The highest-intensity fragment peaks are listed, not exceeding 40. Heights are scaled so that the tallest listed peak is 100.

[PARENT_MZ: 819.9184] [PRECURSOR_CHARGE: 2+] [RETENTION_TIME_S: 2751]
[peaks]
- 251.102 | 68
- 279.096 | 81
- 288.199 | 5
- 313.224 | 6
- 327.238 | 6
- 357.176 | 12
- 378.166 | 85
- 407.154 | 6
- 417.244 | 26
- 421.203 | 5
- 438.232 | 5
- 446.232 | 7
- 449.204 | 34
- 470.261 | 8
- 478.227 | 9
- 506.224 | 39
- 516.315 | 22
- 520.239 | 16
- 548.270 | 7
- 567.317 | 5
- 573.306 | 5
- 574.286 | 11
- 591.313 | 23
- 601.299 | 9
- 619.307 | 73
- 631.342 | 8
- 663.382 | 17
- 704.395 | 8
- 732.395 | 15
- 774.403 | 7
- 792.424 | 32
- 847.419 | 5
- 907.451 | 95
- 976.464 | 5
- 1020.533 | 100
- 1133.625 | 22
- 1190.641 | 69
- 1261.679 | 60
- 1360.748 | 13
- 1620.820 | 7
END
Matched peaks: [(251.102, "a2"), (279.096, "b2"), (378.166, "b3"), (417.244, "y3"), (449.204, "b4"), (478.227, "a5"), (506.224, "b5"), (516.315, "y4"), (567.317, "y9^2+"), (591.313, "a6"), (601.299, "b6-18"), (619.307, "b6"), (631.342, "y11^2+"), (663.382, "y5"), (704.395, "a7"), (732.395, "b7"), (792.424, "y6"), (847.419, "b8"), (907.451, "y7"), (976.464, "b9"), (1020.533, "y8"), (1133.625, "y9"), (1190.641, "y10"), (1261.679, "y11"), (1360.748, "y12")]
Call: DYVAGLIDEFVELR
Assignment confidence: confident
Also possible: none close
Mods: none
Monoisotopic mass: 1637.8301 Da
Error: -4.8 ppm
Explained intensity: 89%
Organism: Caulobacter vibrioides

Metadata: The sample is from Caulobacter vibrioides NA1000. Sample details: strain: NA1000; material: whole cells. The protein sample was treated with trypsin for digestion. Mass spectrometer: timsTOF Pro.